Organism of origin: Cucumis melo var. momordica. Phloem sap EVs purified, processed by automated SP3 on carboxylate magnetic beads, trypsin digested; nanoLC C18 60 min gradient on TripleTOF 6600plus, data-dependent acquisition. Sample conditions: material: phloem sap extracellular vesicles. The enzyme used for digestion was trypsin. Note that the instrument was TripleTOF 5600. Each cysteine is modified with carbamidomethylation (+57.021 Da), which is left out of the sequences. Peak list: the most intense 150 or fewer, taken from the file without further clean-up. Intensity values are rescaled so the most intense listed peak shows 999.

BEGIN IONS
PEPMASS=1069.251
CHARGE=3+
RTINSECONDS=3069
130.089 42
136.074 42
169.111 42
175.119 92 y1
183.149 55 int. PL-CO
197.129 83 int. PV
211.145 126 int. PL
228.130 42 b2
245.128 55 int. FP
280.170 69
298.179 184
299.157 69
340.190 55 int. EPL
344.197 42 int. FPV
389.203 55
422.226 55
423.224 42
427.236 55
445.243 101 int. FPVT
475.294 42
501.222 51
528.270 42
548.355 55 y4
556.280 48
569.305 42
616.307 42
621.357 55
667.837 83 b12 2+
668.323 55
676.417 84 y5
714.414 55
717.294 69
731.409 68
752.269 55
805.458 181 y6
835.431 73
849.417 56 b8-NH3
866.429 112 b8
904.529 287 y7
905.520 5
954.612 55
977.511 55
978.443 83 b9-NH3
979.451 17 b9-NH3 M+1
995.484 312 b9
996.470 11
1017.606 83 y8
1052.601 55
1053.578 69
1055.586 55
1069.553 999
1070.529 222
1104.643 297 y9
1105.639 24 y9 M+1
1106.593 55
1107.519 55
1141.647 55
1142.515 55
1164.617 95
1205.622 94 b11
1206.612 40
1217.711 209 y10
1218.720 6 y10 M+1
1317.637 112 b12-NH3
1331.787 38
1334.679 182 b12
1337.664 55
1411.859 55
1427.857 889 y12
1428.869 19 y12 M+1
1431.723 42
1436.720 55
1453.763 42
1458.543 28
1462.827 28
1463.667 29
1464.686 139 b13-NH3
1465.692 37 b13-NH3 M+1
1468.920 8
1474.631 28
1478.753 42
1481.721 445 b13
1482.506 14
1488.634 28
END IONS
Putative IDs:
- QVLATHSEEPLEFPVTPLLSLVEQIFLR (99%)
Elemental formula: C149H237N35O43 | Intensity explained: 54% | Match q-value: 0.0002 | Source protein: Protein SIEVE ELEMENT OCCLUSION B (E6C27_scaffold501G001880, A0A5A7V141) | Protein positions: 30-57 | Observed mass: 3204.731 Da | Residues the ladder does not order: Q1-V2, L3-E8, P10-L11, P14-T16, P17-L18, I25-L27